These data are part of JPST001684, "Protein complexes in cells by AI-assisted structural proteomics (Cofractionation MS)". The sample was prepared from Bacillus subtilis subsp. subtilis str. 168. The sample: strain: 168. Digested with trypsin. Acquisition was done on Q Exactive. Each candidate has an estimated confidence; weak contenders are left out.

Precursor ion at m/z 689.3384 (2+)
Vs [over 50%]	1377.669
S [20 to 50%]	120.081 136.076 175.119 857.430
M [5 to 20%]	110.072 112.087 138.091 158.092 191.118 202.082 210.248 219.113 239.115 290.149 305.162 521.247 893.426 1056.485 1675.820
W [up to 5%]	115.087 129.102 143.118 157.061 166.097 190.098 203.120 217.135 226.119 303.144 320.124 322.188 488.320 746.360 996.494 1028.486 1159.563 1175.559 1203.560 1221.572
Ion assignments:
112.087	R-NH3 immonium
120.081	F immonium
136.076	Y immonium
158.092	y1-NH3
175.119	y1
202.082	b2
226.119	int PQ
305.162	y2-NH3
322.188	y2
521.247	b4
746.360	b6
857.430	y6
893.426	b7
1056.485	b8
1159.563	y8-NH3
1175.559	a9
1203.560	b9
1377.669	parent
Peptide call: SNYRPQFYFR (prob. 99%)
Mods: none
Precursor mass error: -0.2 ppm
Intensity explained: 74%
Backbone bonds with an ion: 6 of 9
From protein: Elongation factor Tu (tuf, P33166)
Residues: 327-336
Taxon: Bacillus subtilis
Neutral mass: 1376.662 Da
Termini: one end was not made by the enzyme
Order not shown by the fragments: S1-N2, Y3-R4, P5-Q6